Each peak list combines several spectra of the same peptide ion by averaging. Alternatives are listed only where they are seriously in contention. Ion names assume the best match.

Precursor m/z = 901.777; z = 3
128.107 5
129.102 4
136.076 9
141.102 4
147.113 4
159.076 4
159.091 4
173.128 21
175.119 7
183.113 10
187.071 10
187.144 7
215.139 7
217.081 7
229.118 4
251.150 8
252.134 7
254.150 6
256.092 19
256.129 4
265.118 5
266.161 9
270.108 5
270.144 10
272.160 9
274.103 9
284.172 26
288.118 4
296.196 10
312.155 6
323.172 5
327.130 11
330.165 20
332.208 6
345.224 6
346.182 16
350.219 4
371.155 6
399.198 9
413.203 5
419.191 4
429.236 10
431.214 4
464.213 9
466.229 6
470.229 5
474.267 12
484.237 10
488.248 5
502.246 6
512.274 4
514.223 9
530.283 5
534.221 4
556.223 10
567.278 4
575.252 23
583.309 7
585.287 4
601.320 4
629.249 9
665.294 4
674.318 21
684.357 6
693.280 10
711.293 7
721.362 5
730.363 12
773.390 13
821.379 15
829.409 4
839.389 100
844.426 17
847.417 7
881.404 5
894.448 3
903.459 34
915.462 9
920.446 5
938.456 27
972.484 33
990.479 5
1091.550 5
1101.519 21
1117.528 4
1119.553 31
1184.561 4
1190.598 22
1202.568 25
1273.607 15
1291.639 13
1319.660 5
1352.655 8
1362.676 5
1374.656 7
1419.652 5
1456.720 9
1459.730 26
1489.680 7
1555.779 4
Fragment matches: 175.12 y(1) +R | 346.18 y(3) +NG | 575.25 y(6) +GGD | 674.32 y(7) +V | 773.39 y(8) +V | 844.43 y(9) +A | 915.46 y(10) +A | 972.48 y(11) +G | 1119.55 y(12) +F | 1190.60 y(13) +A | 1291.64 y(14) +T | 1362.68 y(15) +A | 1459.73 y(16) +P | 730.36 y(16)^2 | 721.36 y(16)-18^2 | 252.13 int(PAT-18) | 256.09 int(GES-18) | 256.13 int(SAP) | 270.11 int(ESA-18) | 270.14 int(PAT) | 274.10 int(GES) | 288.12 int(ESA) | 488.25 int(PATAF)
Top hit: DMPSLSLRGESAPATAFGAAVVGGDNGR (0.90)
Formula: C113H183N35O40S; Explained intensity: 30%

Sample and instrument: Sample: Escherichia coli. Fragmentation technique: HCD.